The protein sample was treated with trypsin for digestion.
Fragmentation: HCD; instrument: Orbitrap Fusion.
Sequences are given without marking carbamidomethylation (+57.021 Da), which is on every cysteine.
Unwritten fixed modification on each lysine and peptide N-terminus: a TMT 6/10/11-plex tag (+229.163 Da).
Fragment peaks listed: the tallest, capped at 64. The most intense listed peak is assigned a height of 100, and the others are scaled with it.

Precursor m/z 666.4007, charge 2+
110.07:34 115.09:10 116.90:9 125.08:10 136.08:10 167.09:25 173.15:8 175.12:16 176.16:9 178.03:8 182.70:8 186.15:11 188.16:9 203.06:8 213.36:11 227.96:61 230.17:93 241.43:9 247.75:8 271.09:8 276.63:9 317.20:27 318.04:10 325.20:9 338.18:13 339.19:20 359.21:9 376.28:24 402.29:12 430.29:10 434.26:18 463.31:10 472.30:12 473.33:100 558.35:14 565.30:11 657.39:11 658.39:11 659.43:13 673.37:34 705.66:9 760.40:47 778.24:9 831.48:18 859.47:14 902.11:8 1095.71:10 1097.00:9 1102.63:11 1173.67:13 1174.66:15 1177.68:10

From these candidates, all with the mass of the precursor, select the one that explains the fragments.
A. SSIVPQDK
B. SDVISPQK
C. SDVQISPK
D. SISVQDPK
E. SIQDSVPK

E, peptide SIQDSVPK. Matched b and y ions per candidate: 2 for A, 2 for B, 4 for C, 5 for D and 9 for E.

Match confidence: confident
Assigned peaks: 230.17 intact tag, 317.20 b1, 376.28 y1, 402.29 a2, 430.29 b2, 473.33 y2, 558.35 b3, 657.39 precursor-H2O++, 659.43 y4, 673.37 b4, 760.40 b5, 831.48 a6, 859.47 b6